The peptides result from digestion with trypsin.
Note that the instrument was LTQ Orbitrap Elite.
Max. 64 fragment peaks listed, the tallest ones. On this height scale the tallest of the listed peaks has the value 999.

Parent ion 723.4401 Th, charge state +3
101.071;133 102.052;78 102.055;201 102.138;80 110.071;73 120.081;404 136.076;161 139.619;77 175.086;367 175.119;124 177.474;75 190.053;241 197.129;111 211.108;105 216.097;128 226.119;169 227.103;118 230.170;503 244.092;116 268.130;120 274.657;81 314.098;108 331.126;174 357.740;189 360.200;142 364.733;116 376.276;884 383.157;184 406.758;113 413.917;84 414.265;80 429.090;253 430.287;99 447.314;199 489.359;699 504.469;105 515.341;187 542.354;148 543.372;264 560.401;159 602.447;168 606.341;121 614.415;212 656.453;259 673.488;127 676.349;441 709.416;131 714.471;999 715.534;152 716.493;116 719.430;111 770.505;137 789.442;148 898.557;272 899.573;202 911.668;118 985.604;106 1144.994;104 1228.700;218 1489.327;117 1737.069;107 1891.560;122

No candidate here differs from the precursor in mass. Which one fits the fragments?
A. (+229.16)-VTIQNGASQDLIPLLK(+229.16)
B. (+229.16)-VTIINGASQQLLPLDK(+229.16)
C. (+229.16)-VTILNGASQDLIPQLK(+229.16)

(+229.16)-VTILNGASQDLIPQLK(+229.16), choice C.

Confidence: high
Explained peaks: 101.071: imm Q; 216.097: int(GAS); 230.170: cleaved tag; 331.126: int(SQD); 357.740: y4(2+); 376.276: y1; 430.287: b2; 489.359: y2; 543.372: b3; 656.453: b4; 714.471: y4; 770.505: b5; 898.557: b7